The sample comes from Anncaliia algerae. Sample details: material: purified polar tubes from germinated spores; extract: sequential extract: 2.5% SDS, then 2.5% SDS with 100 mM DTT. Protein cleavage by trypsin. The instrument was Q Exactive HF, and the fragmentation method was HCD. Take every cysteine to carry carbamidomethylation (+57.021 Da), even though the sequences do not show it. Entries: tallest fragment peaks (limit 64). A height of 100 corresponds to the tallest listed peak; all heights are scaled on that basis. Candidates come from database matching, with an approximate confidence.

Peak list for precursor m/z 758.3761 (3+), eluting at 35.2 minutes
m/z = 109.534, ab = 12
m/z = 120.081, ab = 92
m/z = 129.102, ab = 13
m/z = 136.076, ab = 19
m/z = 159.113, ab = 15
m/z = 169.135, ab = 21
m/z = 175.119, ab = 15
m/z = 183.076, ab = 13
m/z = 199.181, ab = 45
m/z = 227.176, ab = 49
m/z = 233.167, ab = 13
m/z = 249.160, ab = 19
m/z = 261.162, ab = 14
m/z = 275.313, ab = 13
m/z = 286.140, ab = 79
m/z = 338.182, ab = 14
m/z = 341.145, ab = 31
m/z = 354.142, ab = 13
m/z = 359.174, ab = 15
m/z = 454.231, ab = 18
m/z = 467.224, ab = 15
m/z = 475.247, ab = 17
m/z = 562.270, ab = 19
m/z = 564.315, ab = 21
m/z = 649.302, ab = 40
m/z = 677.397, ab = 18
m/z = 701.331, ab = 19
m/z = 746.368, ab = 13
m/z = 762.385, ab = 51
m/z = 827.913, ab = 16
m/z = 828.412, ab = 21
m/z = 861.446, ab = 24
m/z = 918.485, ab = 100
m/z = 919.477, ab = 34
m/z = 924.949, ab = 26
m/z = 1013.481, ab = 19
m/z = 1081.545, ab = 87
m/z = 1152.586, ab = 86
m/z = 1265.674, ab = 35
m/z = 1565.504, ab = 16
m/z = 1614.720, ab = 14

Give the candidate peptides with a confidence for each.
GDLFSVGSGSTIAYGVLSSHYR - high

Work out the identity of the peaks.
918.485,y8
120.081,Imm-F
1081.545,y9
1152.586,y10
286.140,b3
762.385,y6
649.302,y5
1265.674,y11
861.446,y7
828.412,y16^2+ 13C
562.270,y4
136.076,Imm-Y
475.247,y3
827.913,y16^2+
175.119,y1
261.162,internal-LF
338.182,y2
233.167,internal-LF-CO

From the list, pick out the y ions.
y1, y2, y3, y4, y5, y6, y7, y8, y9, y10, y11 and y16.

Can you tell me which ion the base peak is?
m/z: 918.485 | Ion: y8 | Description: the last 8 residues (GVLSSHYR), charge 1+

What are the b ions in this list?
b3.

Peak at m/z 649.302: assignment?
Ion y5 is the peak at m/z 649.302: the last 5 residues (SSHYR), charge 1+.